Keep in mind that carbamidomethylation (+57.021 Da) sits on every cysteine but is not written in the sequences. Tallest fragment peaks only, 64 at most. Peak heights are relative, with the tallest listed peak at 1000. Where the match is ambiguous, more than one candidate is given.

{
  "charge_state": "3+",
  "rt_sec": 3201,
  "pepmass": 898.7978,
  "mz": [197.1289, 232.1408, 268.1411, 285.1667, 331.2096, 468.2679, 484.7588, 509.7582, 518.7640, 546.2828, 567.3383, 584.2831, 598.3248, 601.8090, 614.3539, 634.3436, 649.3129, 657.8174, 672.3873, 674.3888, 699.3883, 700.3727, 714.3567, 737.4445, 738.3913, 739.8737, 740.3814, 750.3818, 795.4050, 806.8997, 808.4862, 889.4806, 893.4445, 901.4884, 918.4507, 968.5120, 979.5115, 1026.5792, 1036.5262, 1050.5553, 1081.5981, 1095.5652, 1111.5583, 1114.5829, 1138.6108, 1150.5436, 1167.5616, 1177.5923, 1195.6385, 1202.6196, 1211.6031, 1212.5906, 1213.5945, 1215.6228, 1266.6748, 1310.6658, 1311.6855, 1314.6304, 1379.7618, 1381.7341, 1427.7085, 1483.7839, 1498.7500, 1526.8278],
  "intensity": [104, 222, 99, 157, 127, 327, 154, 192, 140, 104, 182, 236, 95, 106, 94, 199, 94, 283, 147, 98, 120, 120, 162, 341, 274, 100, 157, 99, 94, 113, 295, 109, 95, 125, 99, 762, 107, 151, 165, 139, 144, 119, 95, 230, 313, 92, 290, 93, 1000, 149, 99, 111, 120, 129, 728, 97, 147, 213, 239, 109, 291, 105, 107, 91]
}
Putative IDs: {"QRPALGDGPSGMFLAGGICAGLVHVGR at M+1": "fairly confident"}
Mods: only the fixed ones
Elemental formula: C116H189N37O33S2
Matched intensity: 67%
Bond coverage: 17 of 26
Neutral mass: 2693.372 Da (M+1 peak)
Order taken from the database: Q1-R2, P3-D7, P9-G11, G21-L22, G26-R27
Peak identities: 232.14: y2+; 268.14: b2-NH3+; 285.17: b2+; 331.21: y3+; 468.27: y4+; 484.76: y9++; 509.76: b11-H2O++; 518.76: b11++; 567.34: y5+; 584.28: b12++; 598.32: y12++; 657.82: b13++; 714.36: b14++; 737.44: y7+; 738.39: b7+; 795.41: b8+; 806.90: b17++; 808.49: y8+; 968.51: y9+; 1036.53: b11+; 1081.60: y10+; 1138.61: y11+; 1150.54: b12-NH3+; 1167.56: b12+; 1195.64: y12+; 1266.67: y13+; 1314.63: b13+; 1379.76: y14+; 1427.71: b14+; 1498.75: b15+; 1526.83: y15+

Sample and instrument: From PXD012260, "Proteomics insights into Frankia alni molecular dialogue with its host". This sample is of Frankia alni ACN14a origin. Conditions of this sample: strain: ACN14a. The enzyme used for digestion was trypsin. Data were collected on Q Exactive.